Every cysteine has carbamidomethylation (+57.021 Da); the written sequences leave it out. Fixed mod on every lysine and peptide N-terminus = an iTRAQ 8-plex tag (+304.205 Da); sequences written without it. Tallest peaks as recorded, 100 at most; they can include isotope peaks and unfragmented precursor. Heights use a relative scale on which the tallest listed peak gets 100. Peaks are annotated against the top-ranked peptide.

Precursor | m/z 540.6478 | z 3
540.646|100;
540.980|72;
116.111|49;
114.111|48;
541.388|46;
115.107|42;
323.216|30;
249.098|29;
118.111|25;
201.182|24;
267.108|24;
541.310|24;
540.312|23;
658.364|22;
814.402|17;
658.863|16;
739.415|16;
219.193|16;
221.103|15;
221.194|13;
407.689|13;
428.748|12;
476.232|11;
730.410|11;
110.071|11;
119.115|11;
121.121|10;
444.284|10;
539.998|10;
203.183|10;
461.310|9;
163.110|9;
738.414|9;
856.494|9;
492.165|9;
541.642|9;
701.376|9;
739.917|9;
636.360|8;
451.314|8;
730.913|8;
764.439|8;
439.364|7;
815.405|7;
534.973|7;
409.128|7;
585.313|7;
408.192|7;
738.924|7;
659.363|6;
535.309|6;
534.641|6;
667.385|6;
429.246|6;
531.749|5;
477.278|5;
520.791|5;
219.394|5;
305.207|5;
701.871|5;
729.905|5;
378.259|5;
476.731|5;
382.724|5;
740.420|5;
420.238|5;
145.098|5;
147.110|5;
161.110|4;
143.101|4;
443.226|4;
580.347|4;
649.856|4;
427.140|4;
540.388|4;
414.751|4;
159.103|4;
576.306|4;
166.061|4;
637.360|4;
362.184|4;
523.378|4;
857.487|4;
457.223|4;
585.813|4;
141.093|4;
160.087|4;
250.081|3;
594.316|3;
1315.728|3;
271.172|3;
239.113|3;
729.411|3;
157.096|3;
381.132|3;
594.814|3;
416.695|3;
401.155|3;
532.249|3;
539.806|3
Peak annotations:
* 114.111 = tag reporter
* 115.107 = tag reporter
* 116.111 = tag reporter
* 118.111 = tag reporter
* 119.115 = tag reporter
* 121.121 = tag reporter
* 271.172 = b2-17(2+)
* 382.724 = y4(2+)
* 420.238 = b5-17(2+)
* 428.748 = b5(2+)
* 429.246 = b5(2+) 13C
* 451.314 = y1
* 461.310 = b1
* 477.278 = b6(2+)
* 520.791 = b7(2+)
* 534.641 = p-18(3+)
* 534.973 = p-17(3+)
* 535.309 = p-17(3+) 13C
* 540.646 = p(3+)
* 540.980 = p(3+) 13C
* 541.310 = p(3+) 13C2
* 541.642 = p(3+) 13C3
* 576.306 = b8-18(2+)
* 580.347 = y2
* 585.313 = b8(2+)
* 585.813 = b8(2+) 13C
* 667.385 = y3
* 764.439 = y4
* 856.494 = b5
Sequence: RPPSNPSEK 98%
PTMs: only the fixed ones; Molecular formula: C56[13C]14H118N20[15N]2O21; Precursor error: -2.3 ppm; Intensity explained: 45%; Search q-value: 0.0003; Order not shown by the fragments: P2-N5

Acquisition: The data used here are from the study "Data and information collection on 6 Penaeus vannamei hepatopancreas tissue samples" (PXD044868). Sample source (organism): Penaeus vannamei. Experimental condition: material: hepatopancreas; treatment: white spot syndrome virus infection; time: 12 h post infection. Proteins were proteolysed with trypsin. Spectra were acquired on Q Exactive HF.